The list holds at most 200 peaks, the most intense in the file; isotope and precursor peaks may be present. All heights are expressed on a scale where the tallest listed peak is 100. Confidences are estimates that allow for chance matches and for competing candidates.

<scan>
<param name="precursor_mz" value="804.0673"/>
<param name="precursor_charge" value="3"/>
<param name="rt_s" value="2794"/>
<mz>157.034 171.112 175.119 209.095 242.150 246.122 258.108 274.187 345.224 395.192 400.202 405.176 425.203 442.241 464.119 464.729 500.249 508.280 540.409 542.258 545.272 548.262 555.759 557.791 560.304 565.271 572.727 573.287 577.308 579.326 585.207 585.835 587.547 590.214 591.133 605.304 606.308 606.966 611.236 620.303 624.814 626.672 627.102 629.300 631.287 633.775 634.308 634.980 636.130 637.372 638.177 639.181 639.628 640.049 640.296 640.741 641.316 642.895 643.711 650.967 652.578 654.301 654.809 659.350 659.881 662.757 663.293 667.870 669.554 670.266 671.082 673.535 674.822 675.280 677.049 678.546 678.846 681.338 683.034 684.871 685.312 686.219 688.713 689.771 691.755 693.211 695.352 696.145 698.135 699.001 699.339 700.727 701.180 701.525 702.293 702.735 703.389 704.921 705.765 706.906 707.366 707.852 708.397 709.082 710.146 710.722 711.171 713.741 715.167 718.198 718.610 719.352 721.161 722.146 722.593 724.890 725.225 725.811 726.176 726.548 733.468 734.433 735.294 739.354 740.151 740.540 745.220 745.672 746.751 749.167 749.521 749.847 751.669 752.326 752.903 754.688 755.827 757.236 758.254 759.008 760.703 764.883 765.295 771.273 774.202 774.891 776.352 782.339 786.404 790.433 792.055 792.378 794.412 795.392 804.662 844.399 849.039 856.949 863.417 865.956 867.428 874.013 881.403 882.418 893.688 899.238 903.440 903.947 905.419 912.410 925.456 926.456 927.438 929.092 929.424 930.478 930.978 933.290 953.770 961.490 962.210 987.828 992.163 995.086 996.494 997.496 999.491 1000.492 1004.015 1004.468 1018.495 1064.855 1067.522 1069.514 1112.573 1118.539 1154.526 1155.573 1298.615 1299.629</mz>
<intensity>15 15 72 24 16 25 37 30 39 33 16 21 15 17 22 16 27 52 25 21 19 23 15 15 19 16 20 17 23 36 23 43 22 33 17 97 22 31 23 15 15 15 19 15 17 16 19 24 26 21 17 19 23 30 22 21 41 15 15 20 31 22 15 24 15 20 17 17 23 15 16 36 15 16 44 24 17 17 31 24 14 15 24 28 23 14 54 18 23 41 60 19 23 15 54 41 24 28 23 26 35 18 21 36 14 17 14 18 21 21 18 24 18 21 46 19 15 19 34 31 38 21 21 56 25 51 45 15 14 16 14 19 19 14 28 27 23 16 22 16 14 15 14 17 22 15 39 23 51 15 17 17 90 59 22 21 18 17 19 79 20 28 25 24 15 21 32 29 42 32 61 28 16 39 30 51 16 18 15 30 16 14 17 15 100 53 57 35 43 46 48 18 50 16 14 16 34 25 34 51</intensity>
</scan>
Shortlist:
  KNAGAYPPEALGSSAAMSQAYAVR [99%]
Mods: none; Molecular formula: C104H164N30O34S; Error: +2.2 ppm; Intensity explained: 23%; Bond coverage: 13 of 23; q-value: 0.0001; Species: Toxoplasma gondii
Identified fragments:
| m/z | ion |
|---|---|
| 996.494 | y_9 |
| 605.304 | b_6 |
| 794.412 | y_7 |
| 175.119 | y_1 |
| 925.456 | y_8 |
| 699.339 | b_15-NH3(2+) |
| 999.491 | b_10 |
| 997.496 | y_9+i |
| 508.280 | PPEAL internal |
| 1299.629 | y_13+i |
| 1067.522 | y_10 |
| 345.224 | y_3 |
| 579.326 | y_5 |
| 1000.492 | b_10+i |
| 1298.615 | y_13 |
| 395.192 | PPEA internal |
| 903.440 | y_18(2+) |
| 274.187 | y_2 |
| 903.947 | y_18(2+)+i |
| 926.456 | y_8+i |
| 500.249 | b_10(2+) |
| 577.308 | a_6 |
| 606.308 | b_6+i |
| 707.852 | b_15(2+) |
| 442.241 | b_5 |
| 1118.539 | b_23(2+) |
| 464.729 | b_9(2+) |
| 242.150 | ALG internal |
| 620.303 | b_13-NH3(2+) |
| 1112.573 | b_11 |

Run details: The sample analysed here came from Toxoplasma gondii ME49. Experimental condition: extract: streptavidin enrichment of biotinylated proteins, in-gel tryptic digest. Peptides were generated by digestion with trypsin.